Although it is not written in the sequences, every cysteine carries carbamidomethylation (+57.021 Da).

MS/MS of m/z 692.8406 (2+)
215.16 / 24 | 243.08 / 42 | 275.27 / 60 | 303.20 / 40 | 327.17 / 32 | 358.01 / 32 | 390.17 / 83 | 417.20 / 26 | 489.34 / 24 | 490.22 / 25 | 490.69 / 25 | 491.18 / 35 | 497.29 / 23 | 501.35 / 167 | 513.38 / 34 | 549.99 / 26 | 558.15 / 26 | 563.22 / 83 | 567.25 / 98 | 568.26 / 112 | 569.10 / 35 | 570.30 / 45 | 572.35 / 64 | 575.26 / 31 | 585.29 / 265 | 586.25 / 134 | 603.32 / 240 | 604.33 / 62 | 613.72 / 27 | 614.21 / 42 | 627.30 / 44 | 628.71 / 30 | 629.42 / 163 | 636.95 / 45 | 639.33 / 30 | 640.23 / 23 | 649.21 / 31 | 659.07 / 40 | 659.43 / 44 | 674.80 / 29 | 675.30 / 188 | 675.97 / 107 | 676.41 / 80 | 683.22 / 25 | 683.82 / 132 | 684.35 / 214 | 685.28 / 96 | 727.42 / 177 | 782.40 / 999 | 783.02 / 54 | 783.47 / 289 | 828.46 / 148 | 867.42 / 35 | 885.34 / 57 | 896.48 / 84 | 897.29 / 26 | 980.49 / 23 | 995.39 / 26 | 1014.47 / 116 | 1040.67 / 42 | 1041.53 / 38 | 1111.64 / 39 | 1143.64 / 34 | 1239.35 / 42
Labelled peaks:
mz,ion
303.20,y2 +QR
390.17,y3 +S
491.18,y4 +T
782.40,y7 +PPP
896.48,y8 +N
489.34,b6
603.32,b7 +N
995.39,b11
327.17,b4-H2O
585.29,b7-H2O
683.22,b8-NH3
575.26,a7
683.82,precursor-H2O^2+
604.33,b7 iso1
897.29,y8 iso1
What it could be:
  SASVGSNPPPTSQR: 0.99
Modifications: none | Precursor error: -5.5 ppm | Explained intensity: 38% | Backbone bonds with an ion: 5 of 13 | Source protein: Propionyl-CoA carboxylase alpha chain, mitochondrial (AB1Y20_020097, A0AB34JU76) | Residues: 508-521 | Organism: Prymnesium parvum | Residues whose order the peaks leave open: S1-S6, Q13-R14

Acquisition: The sample is from Prymnesium parvum. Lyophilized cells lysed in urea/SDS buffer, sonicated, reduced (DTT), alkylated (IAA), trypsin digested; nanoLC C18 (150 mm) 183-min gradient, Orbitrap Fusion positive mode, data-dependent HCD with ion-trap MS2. Proteins were digested with trypsin. Acquisition details: instrument Orbitrap Fusion, fragmentation CID. Low-resolution MS/MS; allow 0.5 m/z on fragment masses.